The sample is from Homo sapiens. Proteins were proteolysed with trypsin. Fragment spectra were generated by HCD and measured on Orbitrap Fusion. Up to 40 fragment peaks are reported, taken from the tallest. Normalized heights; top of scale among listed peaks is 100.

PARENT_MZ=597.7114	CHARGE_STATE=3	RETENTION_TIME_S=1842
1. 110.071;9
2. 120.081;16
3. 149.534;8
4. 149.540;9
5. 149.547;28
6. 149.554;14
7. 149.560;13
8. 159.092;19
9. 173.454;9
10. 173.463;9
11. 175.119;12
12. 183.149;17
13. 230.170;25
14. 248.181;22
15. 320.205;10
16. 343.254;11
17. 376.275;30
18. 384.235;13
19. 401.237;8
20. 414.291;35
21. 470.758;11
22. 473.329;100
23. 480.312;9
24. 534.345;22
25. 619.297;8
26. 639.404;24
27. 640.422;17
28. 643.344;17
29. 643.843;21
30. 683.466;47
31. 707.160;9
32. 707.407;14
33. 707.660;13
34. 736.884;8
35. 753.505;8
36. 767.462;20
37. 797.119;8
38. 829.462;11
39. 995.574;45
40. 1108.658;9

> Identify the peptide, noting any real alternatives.
(+229.16)-LAPQQLDIPIPK(+229.16)
Assignment confidence: 0.99
Also possible: none

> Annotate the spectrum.
230.170	cleaved tag
343.254	b1
376.275	y1
414.291	b2
473.329	y2
639.404	b4
683.466	y4
767.462	b5
995.574	b7
1108.658	b8

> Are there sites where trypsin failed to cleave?
None were missed.

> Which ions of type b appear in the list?
b1, b2, b4, b5, b7 and b8.

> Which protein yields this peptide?
Dynein regulatory complex protein 11 (IQCA1, Q86XH1), residues 110 to 121.